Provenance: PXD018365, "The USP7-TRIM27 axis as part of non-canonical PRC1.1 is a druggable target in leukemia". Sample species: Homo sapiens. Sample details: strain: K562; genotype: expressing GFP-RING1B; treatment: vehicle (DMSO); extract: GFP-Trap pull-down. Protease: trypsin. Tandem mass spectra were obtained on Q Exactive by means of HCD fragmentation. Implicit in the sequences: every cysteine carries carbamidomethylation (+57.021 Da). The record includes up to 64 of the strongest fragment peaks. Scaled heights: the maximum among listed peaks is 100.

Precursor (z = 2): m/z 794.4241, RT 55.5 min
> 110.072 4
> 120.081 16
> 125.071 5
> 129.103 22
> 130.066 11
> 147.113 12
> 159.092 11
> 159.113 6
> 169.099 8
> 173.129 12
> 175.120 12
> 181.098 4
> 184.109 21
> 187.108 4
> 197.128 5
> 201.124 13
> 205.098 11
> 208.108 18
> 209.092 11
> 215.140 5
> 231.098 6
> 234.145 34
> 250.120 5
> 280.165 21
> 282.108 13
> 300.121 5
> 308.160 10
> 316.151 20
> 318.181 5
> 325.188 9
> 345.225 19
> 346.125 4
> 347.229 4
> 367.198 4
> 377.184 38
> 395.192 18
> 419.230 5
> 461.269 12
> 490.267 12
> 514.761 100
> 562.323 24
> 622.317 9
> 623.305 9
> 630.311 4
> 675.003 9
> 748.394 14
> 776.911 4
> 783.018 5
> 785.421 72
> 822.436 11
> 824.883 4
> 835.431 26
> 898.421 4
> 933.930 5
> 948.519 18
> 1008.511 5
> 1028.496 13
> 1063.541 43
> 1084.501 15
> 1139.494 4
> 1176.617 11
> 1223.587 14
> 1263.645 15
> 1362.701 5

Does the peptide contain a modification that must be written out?
No modification to report.

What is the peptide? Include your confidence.
QPVSLDLSWTNISK
Estimated confidence: 0.99

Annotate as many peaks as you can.
129.103 -> y1-H2O+, 147.113 -> y1+, 159.092 -> Imm-W, 159.113 -> VS-CO internal, 169.099 -> VS-H2O internal, 173.129 -> SL-CO internal, 187.108 -> VS internal, 197.128 -> PV internal, 201.124 -> SL internal, 208.108 -> b2-H2O+, 209.092 -> b2-NH3+, 234.145 -> y2+, 308.160 -> b3-NH3+, 316.151 -> SLD internal, 325.188 -> b3+, 347.229 -> y3+, 395.192 -> b4-NH3+, 461.269 -> y4+, 562.323 -> y5+, 622.317 -> b6-H2O+, 623.305 -> b6-NH3+, 748.394 -> y6+, 785.421 -> prec-H2O++, 822.436 -> b8-H2O+, 835.431 -> y7+, 948.519 -> y8+, 1008.511 -> b9-H2O+, 1063.541 -> y9+, 1176.617 -> y10+, 1223.587 -> b11-H2O+, 1263.645 -> y11+, 1362.701 -> y12+

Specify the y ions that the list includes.
y1, y2, y3, y4, y5, y6, y7, y8, y9, y10, y11 and y12.

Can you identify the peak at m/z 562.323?
m/z 562.323, ion y5+, the last 5 residues (TNISK), charge 1+.

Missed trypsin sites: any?
Zero.